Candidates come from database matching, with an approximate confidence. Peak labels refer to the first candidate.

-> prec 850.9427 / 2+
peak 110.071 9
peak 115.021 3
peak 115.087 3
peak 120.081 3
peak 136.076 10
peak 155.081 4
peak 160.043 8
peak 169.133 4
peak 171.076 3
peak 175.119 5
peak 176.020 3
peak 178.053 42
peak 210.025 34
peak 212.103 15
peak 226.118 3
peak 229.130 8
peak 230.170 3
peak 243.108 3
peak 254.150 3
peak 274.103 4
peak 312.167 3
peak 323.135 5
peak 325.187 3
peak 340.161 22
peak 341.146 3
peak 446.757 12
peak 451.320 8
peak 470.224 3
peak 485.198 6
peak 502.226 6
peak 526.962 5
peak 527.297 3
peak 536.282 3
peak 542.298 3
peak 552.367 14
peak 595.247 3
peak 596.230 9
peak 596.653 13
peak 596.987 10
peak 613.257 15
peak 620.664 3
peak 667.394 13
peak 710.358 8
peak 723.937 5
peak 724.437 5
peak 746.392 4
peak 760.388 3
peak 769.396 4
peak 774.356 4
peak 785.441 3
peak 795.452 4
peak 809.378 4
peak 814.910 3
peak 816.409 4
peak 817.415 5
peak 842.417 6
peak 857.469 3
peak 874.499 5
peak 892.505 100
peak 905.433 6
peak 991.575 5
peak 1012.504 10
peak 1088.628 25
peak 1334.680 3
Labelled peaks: 892.505: y5; 1088.628: y7; 340.161: PNQ internal; 613.257: b6; 552.367: y2; 667.394: y3; 596.230: b6-NH3; 451.320: y1; 485.198: b5; 991.575: y6; 874.499: y5-H2O; 795.452: y4; 274.103: b3; 809.378: b8; 536.282: PNQPV internal; 595.247: b6-H2O; 325.187: QPV internal; 341.146: PQD internal
Peptide call: TGDPNQPVPQDTK[TMTpro]
Estimated confidence: 99%
Elemental formula: C66[13C]7H118N18[15N]2O26
Monoisotopic mass: 1699.8702 Da
Explained intensity: 44%
Bonds covered: 9 of 12
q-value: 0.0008
Neutral mass: 1699.871 Da

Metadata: Organisms in this study: Acyrthosiphon pisum and Mus musculus. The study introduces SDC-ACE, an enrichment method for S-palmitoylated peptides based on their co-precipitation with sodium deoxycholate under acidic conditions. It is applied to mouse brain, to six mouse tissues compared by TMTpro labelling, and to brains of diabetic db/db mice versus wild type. The digesting enzyme was trypsin. The experiment used HCD for fragmentation.